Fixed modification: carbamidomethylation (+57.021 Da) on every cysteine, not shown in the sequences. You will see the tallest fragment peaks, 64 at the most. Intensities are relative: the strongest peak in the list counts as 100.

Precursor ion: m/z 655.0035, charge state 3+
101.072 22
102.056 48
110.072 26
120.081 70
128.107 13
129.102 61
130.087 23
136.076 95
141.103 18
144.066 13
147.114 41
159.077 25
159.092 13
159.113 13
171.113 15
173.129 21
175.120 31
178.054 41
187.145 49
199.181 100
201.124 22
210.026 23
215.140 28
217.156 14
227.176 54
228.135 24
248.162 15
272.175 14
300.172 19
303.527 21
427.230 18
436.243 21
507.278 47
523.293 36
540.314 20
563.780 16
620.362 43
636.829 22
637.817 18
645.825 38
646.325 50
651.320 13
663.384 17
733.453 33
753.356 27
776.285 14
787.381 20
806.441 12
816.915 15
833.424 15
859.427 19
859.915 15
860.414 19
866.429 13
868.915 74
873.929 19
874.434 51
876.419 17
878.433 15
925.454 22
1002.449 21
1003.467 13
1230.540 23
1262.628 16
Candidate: LLYSSHGDEPMLIASTTK
Posterior probability: 0.99
Molecular formula: C86H139N21O29S
Calculated monoisotopic mass: 1961.9768 Da
Mass error: +6.0 ppm
Share of listed intensity explained: 45%
Bonds covered: 11 of 17
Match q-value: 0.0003
From protein: D-alanyl-D-alanine carboxypeptidase family protein (KB449_10710, A0ABT6TF20)
Observed mass: 1961.989 Da
Assigned peaks:
102.056: Imm-E
110.072: Imm-H
129.102: y1-H2O
130.087: y1-NH3
136.076: Imm-Y
147.114: y1
199.181: a2
227.176: b2
248.162: y2
436.243: y4
507.278: y5
620.362: y6
733.453: y7
787.381: y15 2+
859.915: y16-H2O 2+
860.414: y16-NH3 2+
868.915: y16 2+
925.454: y17 2+
1002.449: b9
1230.540: b11
1262.628: y12

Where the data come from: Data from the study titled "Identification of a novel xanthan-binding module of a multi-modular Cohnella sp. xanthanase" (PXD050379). The sample was obtained from Cohnella sp. Conditions of this sample: strain: 56 VKM B-36720; genome: JAZDQE000000000; material: culture supernatant (secretome); extract: in-gel tryptic digest. The protease here was trypsin. Mass spectrometer: Q Exactive HF. Fragmentation method: HCD.